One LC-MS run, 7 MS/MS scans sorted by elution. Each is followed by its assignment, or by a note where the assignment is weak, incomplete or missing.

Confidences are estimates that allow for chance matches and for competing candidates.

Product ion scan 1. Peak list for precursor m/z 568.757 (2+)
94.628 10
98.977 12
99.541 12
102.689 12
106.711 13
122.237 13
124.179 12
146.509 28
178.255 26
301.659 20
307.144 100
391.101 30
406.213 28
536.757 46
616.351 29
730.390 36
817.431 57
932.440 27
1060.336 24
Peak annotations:
307.144: y2 +C(+57.02)K
406.213: y3 +V
616.351: y5 +PL
730.390: y7 +GG
817.431: y8 +S
932.440: y9 +D
536.757: parent-CH4SO++
Rank 1: M(+15.99)GDSGGPLVC(+57.02)K - very high, 99%
Chemical formula: C45H77N13O17S2
Theoretical neutral mass: 1135.5002 Da

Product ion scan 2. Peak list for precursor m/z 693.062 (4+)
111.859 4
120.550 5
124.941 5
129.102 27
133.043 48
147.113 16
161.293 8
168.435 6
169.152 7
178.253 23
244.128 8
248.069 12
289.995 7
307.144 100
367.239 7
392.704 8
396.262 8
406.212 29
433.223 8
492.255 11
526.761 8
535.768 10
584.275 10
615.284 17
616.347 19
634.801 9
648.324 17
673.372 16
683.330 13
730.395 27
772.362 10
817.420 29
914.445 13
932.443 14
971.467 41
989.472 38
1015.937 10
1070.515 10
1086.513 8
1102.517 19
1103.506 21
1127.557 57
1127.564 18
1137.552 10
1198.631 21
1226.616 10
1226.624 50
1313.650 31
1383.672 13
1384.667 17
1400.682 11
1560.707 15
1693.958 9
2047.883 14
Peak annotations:
147.113: y1 +K
307.144: y2 +C(+57.02)
406.212: y3 +V
616.347: y5 +PL
673.372: y6 +G
730.395: y7 +G
817.420: y8 +S
932.443: y9 +D
989.472: y10 +G
129.102: y1-H2O
914.445: y9-H2O
971.467: y10-H2O
133.043: imm(C(cam))
Rank 1: TMLC(+57.02)AGDARGQKDSC(+57.02)QGDSGGPLVC(+57.02)K isolated at M+1 - high, 90%
Chemical formula: C108H182N36O41S4
Theoretical neutral mass: 2767.2146 Da

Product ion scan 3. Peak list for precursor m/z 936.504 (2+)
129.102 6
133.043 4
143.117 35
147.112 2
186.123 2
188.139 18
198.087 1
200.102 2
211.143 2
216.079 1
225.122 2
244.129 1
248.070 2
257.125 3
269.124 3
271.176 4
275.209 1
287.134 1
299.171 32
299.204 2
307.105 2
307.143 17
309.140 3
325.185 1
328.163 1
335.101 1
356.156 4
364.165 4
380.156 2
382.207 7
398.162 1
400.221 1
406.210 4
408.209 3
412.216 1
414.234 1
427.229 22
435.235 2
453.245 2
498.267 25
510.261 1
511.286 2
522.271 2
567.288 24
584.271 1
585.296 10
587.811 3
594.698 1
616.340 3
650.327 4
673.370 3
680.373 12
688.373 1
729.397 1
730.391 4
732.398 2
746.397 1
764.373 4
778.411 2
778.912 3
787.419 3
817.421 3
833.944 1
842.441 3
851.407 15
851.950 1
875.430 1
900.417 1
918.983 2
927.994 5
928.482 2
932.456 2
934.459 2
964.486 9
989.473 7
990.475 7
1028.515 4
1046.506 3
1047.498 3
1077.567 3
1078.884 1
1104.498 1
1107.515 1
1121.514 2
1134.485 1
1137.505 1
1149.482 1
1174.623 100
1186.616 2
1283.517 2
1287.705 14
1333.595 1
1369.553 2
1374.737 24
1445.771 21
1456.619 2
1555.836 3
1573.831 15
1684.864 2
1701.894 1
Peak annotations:
147.112: y1 +K
275.209: y2 +K
435.235: y3 +C(+57.02)
650.327: y5 +TN
764.373: y6 +N
851.407: y7 +S
964.486: y8 +L
1077.567: y9 +L
1174.623: y10 +P
587.811: y10++
1287.705: y11 +L
1374.737: y12 +S
1445.771: y13 +A
1573.831: y14 +Q
787.419: y14++
1701.894: y15 +Q
299.171: b2 +(+57.02)-LQ
427.229: b3 +Q
498.267: b4 +A
585.296: b5 +S
129.102: y1-H2O
1555.836: y14-H2O
778.912: y14-NH3++
1684.864: y15-NH3
842.441: y15-H2O++
567.288: b5-H2O
680.373: b6-H2O
778.411: b7-NH3
143.117: a1
271.176: a2
927.994: parent-NH3++
200.102: internal QA
211.143: internal LP
257.125: internal QQ
269.124: internal QAS-H2O
287.134: internal QAS
328.163: internal QQA
400.221: internal QASL
133.043: imm(C(cam))
Rank 1: (+57.02)-LQQASLPLLSNTNC(+57.02)KK - high, 85%; something else - very low, 15%
Chemical formula: C79H138N24O26S
Theoretical neutral mass: 1870.9935 Da

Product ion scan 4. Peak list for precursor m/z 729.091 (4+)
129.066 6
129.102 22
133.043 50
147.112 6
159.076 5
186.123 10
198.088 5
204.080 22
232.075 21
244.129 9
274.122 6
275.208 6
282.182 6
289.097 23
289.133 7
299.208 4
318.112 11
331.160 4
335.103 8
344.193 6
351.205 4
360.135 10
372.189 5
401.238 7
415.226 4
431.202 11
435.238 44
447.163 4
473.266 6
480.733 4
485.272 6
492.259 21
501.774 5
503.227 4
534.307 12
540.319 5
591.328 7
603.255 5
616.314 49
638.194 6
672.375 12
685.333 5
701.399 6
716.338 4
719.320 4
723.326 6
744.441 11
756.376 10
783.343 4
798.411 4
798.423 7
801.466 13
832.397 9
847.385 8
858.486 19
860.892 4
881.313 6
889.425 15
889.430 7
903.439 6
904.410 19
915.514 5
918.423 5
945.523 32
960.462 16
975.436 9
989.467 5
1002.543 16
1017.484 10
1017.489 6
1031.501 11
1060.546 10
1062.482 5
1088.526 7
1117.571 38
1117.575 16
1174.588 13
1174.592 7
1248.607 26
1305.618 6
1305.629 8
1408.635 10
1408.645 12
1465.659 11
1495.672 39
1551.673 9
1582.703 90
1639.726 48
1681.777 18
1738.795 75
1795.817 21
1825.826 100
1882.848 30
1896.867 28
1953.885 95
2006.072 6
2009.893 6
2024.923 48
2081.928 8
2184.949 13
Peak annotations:
147.112: y1 +K
275.208: y2 +K
435.238: y3 +C(+57.02)
534.307: y4 +V
744.441: y6 +PL
801.466: y7 +G
401.238: y7++
858.486: y8 +G
945.523: y9 +S
473.266: y9++
1060.546: y10 +D
1117.571: y11 +G
1248.607: y12 +M
1408.635: y13 +C(+57.02)
1495.672: y14 +S
1582.703: y15 +S
1681.777: y16 +V
1738.795: y17 +G
1825.826: y18 +S
1896.867: y19 +A
1953.885: y20 +G
2024.923: y21 +A
2184.949: y22 +C(+57.02)
299.208: b2 +IK(+57.02)
485.272: b4 +DA
616.314: b5 +M
889.425: b7 +IC(+57.02)
960.462: b8 +A
480.733: b8++
1017.484: b9 +G
1088.526: b10 +A
129.102: y1-H2O
783.343: y15-NH3++
860.892: y17-H2O++
904.410: y18-H2O++
282.182: b2-NH3
129.066: internal AG
159.076: internal AS
204.080: internal C(+57.02)A-CO
232.075: internal C(+57.02)A
244.129: internal SGV
274.122: internal IC(+57.02)
289.097: internal C(+57.02)AG
289.133: internal C(+57.02)K
318.112: internal DAM
331.160: internal SGVS
335.103: internal SSC(+57.02)
360.135: internal C(+57.02)AGA
372.189: internal K(+57.02)DA
503.227: internal K(+57.02)DAM
133.043: imm(C(cam))
Rank 1: IK(+57.02)DAMIC(+57.02)AGASGVSSC(+57.02)MGDSGGPLVC(+57.02)KK - low, 60%; (+57.02)-IKDAMIC(+57.02)AGASGVSSC(+57.02)MGDSGGPLVC(+57.02)KK - very low, 10%; something else - very low, 30%
These differ only in where the modification sits.

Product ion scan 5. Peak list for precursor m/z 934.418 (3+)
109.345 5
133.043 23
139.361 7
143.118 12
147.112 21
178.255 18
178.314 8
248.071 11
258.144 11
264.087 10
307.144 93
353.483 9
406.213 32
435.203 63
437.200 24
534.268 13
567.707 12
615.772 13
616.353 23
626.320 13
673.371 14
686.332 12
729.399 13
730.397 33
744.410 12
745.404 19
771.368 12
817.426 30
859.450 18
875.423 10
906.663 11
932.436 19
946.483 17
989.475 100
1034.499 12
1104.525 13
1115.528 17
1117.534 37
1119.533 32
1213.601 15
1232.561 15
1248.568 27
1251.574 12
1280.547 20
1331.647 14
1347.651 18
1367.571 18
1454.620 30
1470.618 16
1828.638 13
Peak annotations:
147.112: y1 +K
307.144: y2 +C(+57.02)
406.213: y3 +V
616.353: y5 +PL
673.371: y6 +G
730.397: y7 +G
817.426: y8 +S
932.436: y9 +D
989.475: y10 +G
1280.547: y12 +C(+57.02)M
1367.571: y13 +S
1454.620: y14 +S
745.404: b6
1104.525: b10
1248.568: b12 +SG
1347.651: b13 +V
615.772: b12-H2O++
248.071: internal SC(+57.02)
133.043: imm(C(cam))
Rank 1: IK(+57.02)DAM(+15.99)IC(+57.02)AGASGVSSC(+57.02)MGDSGGPLVC(+57.02)K - very low, 35%; (+57.02)-IKDAM(+15.99)IC(+57.02)AGASGVSSC(+57.02)MGDSGGPLVC(+57.02)K - very low, 25%; IKD(+57.02)AM(+15.99)IC(+57.02)AGASGVSSC(+57.02)MGDSGGPLVC(+57.02)K - very low, 15%; something else - very low, 25%
These differ only in where the modification sits.

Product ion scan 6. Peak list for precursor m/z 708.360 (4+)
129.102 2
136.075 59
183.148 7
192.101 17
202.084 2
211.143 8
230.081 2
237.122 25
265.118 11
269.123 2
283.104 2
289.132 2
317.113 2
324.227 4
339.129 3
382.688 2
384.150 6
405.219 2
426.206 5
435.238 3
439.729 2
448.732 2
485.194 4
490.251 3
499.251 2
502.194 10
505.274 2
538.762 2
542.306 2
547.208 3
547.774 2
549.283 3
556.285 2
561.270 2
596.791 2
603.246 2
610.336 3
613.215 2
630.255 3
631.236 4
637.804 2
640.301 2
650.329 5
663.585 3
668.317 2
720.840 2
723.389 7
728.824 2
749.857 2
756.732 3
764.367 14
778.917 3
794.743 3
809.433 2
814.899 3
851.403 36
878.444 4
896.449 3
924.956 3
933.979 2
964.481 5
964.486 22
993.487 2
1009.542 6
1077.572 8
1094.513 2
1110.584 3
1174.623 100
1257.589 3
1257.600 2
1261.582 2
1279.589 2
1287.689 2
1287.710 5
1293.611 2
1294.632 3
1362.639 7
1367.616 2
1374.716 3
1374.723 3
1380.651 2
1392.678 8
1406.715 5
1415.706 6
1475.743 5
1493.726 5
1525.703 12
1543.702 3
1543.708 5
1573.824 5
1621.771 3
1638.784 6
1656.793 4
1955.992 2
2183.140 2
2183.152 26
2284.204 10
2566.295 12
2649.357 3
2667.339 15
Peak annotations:
435.238: y3 +C(+57.02)KK
549.283: y4 +N
650.329: y5 +T
764.367: y6 +N
382.688: y6++
851.403: y7 +S
426.206: y7++
964.486: y8 +L
1077.572: y9 +L
1174.623: y10 +P
1287.710: y11 +L
1374.723: y12 +S
723.389: y13++ +A
1573.824: y14 +Q
2183.152: y19
2284.204: y20 +T
2566.295: y23 +N(-17.03)AN
2667.339: y24 +T
265.118: b2 +YT
547.208: b5 +N(-17.03)AN
1257.589: b11
1543.708: b14 +QAS
1656.793: b15 +L
933.979: b17++ +PL
129.102: y1-H2O
2649.357: y24-H2O
630.255: b6-H2O
631.236: b6-NH3
1367.616: b12-H2O
1525.703: b14-H2O
1638.784: b15-H2O
924.956: b17-H2O++
237.122: a2
1415.706: parent++
183.148: internal LP-CO
211.143: internal LP
283.104: internal N(-17.03)AN
289.132: internal C(+57.02)K
324.227: internal LPL
384.150: internal TN(-17.03)AN
136.075: imm(Y)
Rank 1: YTN(-17.03)ANTPDRLQQASLPLLSNTNC(+57.02)KK - very low, 35%; YTNAN(-17.03)TPDRLQQASLPLLSNTNC(+57.02)KK - very low, 35%; something else - very low, 30%
These differ only in where the modification sits.

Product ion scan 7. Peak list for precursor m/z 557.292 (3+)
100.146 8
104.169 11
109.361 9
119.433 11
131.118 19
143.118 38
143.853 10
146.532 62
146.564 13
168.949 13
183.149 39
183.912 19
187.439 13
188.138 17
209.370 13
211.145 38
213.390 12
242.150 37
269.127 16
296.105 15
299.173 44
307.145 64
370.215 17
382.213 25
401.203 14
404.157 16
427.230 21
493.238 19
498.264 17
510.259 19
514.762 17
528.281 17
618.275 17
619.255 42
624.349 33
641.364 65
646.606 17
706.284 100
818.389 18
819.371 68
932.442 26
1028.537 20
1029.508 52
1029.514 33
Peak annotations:
307.145: y2 +C(+57.02)K
404.157: y3 +N(-17.03)
619.255: y5 +NT
706.284: y6 +S
819.371: y7 +L
1029.508: y9 +PL
242.150: b2 +LQ
370.215: b3 +Q
528.281: b5 +AS
641.364: b6 +L
183.149: internal LP-CO
211.145: internal LP
Rank 1: LQQASLPLLSNTN(-17.03)C(+57.02)K - moderate, 65%; LQQASLPLLSN(-17.03)TNC(+57.02)K - very low, 10%; something else - very low, 25%
These differ only in where the modification sits.

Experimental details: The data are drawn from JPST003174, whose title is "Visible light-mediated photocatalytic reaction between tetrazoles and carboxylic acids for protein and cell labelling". The digestion used trypsin. Acquired with HCD fragmentation.